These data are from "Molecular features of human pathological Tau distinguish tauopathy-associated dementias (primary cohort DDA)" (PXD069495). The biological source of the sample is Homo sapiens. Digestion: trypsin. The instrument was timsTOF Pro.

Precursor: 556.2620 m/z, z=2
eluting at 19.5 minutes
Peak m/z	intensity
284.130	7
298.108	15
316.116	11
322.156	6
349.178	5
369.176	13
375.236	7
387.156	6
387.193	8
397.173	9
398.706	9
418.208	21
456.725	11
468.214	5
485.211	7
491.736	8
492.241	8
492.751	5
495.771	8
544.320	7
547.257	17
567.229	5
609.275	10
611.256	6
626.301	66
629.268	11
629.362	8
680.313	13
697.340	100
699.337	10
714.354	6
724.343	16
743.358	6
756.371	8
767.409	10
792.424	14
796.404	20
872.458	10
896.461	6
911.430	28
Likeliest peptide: EADVAAHQDR - secure, 99%
PTMs: none
Molecular formula: C44H70N16O18
Share of listed intensity explained: 64%
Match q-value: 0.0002
Precursor neutral mass: 1110.509 Da
Cleavage: one end was not made by the enzyme
Residues whose order the peaks leave open: A6-H7, Q8-R10
Interpreted peaks:
- y6, 697.340
- y5, 626.301
- y8, 911.430
- y3, 418.208
- y7, 796.404
- p-H2O(2+), 547.257
- b3-H2O, 298.108
- y6-NH3, 680.313
- b3, 316.116
- y5-NH3, 609.275
- b4-H2O, 397.173
- y7(2+), 398.706
- y9(2+) iso1, 492.241
- y9(2+), 491.736
- b5-H2O, 468.214
- y6(2+), 349.178